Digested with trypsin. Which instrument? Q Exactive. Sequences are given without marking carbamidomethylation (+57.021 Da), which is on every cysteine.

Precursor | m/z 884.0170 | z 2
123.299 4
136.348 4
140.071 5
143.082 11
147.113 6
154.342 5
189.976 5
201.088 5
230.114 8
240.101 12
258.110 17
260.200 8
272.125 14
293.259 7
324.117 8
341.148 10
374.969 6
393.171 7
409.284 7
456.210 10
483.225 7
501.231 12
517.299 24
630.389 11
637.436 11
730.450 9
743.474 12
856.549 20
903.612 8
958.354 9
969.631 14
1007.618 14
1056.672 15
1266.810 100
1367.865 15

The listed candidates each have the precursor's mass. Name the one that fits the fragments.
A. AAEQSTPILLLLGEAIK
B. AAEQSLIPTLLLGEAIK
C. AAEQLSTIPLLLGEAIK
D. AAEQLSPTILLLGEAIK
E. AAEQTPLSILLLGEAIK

AAEQTPLSILLLGEAIK, candidate E. Number of matched b and y ions: 10 for A, 9 for B, 9 for C, 10 for D and 13 for E.

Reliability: 0.99
Peak annotations: y12 = 1266.81, y5 = 517.30, y8 = 856.55, int. EQ = 258.11, y13 = 1367.87, y10 = 1056.67, y9 = 969.63, b3 = 272.13, int. EQ-H2O = 240.10, y7 = 743.47, b5 = 501.23, y6 = 630.39, b2 = 143.08, int. EQTP = 456.21, int. QT = 230.11, y2 = 260.20, b5-H2O = 483.23, y1 = 147.11, int. AE = 201.09